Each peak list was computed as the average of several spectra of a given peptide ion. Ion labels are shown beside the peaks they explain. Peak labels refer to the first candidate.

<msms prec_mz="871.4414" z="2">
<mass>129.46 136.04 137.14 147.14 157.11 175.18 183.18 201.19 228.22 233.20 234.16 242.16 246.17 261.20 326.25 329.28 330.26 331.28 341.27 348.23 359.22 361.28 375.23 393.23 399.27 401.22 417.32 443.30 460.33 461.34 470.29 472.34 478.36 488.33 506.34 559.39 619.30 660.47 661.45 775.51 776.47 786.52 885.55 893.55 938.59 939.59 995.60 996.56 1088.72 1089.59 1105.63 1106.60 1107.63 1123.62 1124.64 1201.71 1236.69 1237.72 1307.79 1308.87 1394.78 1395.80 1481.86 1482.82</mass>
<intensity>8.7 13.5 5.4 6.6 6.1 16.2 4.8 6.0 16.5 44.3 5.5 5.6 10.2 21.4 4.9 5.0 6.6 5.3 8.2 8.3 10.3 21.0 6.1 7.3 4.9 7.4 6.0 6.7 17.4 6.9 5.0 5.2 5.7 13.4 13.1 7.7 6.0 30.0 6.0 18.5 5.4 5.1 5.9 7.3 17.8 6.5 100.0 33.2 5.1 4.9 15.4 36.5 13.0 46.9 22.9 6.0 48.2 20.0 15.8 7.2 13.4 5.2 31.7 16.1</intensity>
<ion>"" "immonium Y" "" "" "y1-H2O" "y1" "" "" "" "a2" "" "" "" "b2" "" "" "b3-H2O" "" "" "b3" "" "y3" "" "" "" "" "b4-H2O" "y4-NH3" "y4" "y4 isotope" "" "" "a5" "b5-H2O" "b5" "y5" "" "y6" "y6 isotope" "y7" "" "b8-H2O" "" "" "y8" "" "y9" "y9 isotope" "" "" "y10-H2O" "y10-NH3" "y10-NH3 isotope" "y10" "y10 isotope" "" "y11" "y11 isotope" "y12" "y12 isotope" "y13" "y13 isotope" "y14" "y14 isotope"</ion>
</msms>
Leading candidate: FISSALQGYDTVVGER
Conf.: almost certain
Mods: none
Share of listed intensity explained: 79%
Stretches of unproven order: F1-I2, G14-E15

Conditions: The sample was prepared from Zea mays. Fragmentation was done with HCD. Fragment m/z values are accurate only to about 0.5.